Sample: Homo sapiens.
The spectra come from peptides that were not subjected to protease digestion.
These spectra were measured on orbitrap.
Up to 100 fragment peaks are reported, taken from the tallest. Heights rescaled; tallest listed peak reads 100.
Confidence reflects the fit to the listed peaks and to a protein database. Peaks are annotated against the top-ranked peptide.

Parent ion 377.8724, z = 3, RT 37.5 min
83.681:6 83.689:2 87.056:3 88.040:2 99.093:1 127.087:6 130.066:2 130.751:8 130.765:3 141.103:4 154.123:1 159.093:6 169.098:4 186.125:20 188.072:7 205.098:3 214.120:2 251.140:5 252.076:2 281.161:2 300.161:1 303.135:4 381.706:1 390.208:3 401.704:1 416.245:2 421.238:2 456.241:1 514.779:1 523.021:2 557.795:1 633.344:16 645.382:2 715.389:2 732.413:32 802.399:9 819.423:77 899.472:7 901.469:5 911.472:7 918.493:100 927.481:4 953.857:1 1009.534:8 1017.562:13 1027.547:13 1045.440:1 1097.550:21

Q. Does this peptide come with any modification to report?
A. No.

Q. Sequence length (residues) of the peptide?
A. The peptide has 10 residues.

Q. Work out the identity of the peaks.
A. 205.098 y1 | 381.706 y6 2+ | 819.423 y7 | 918.493 y8 | 1017.562 y9 | 214.120 b2 | 802.399 y7-NH3 | 401.704 y7-NH3 2+ | 901.469 y8-NH3 | 87.056 a1 | 186.125 a2 | 159.093 immonium W

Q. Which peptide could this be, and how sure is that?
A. NVVGARRSSW
Conf.: 0.99

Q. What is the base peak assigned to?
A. m/z 918.493 represents y8, namely the last 8 residues (VGARRSSW), charge 1+.

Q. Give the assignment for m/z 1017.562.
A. At m/z 1017.562: y9, corresponding to the last 9 residues (VVGARRSSW), charge 1+.

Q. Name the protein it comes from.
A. 14-3-3 protein eta (YWHAH, Q04917), residues 51 to 60; the same sequence is also encoded elsewhere (other genes: 3).

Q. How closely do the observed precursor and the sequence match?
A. Calc. m/z 377.8721, error +0.8 ppm.